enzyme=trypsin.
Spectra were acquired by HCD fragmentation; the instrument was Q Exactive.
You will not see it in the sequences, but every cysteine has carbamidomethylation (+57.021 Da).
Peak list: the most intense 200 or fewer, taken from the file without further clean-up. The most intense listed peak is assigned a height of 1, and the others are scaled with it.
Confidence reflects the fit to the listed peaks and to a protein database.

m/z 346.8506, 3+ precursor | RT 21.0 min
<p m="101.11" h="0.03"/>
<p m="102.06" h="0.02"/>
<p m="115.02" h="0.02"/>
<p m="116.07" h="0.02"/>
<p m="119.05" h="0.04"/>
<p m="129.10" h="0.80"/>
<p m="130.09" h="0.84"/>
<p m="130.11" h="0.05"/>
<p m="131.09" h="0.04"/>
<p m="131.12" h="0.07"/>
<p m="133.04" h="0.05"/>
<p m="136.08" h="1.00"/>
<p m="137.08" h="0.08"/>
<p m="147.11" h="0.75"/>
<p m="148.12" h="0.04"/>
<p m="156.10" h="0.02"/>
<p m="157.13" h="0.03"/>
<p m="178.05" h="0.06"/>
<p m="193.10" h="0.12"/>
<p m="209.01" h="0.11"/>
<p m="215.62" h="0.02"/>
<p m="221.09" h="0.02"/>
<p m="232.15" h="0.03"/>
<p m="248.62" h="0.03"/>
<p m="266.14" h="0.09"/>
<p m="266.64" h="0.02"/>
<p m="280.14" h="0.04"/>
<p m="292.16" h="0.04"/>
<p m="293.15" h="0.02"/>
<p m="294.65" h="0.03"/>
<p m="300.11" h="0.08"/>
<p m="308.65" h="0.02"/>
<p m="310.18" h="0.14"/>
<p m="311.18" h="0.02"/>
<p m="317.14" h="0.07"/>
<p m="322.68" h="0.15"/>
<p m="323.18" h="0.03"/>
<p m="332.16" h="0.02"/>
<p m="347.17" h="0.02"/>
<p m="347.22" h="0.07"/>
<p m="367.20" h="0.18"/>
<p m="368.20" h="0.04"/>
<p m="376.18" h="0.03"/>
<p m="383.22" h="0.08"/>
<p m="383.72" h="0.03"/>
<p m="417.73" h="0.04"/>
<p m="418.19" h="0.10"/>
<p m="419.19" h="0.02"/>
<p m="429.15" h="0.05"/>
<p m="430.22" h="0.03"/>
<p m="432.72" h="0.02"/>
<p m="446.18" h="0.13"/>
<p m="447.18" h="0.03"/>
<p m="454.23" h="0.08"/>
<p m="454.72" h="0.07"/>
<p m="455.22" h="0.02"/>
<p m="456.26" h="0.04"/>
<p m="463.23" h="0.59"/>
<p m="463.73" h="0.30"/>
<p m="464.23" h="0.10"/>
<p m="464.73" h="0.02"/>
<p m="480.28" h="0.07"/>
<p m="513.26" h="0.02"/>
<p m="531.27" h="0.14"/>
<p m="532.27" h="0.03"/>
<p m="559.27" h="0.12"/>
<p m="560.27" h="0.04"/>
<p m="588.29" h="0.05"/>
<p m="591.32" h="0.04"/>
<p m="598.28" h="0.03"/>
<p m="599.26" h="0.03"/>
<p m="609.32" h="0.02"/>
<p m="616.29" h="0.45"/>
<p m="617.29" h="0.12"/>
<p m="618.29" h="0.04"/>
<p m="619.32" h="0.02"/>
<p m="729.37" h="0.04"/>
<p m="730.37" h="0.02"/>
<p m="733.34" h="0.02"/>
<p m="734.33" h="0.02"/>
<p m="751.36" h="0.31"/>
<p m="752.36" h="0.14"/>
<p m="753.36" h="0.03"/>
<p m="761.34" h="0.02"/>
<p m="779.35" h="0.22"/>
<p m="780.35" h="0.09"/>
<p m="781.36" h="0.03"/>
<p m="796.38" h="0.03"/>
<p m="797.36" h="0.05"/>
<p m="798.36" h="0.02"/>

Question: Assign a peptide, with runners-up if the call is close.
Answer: LCRELGYK (confidence 99%)

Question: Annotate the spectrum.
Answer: 101.11 imm K, 102.06 imm E, 129.10 y1-H2O, 130.09 y1-NH3, 130.11 y1-H2O isotope, 131.09 y1-NH3 isotope, 133.04 imm C(cam), 136.08 imm Y, 137.08 imm Y isotope, 147.11 y1, 148.12 y1 isotope, 193.10 internal GY-CO, 215.62 b3++, 221.09 internal GY, 280.14 b4++, 292.16 y2-H2O, 293.15 y2-NH3, 310.18 y2, 311.18 y2 isotope, 317.14 internal CR, 367.20 y3, 368.20 y3 isotope, 383.22 y6++, 383.72 y6++ isotope, 430.22 b3, 446.18 internal CRE, 447.18 internal CRE isotope, 454.23 y7-H2O++, 454.72 y7-NH3++, 455.22 y7-NH3++ isotope, 456.26 internal RELG, 463.23 y7++, 463.73 y7++ isotope, 464.23 y7++ 2nd isotope, 464.73 y7++ 3rd isotope, 480.28 y4, 531.27 a4, 532.27 a4 isotope, 559.27 b4, 560.27 b4 isotope, 609.32 y5, 729.37 b6, 730.37 b6 isotope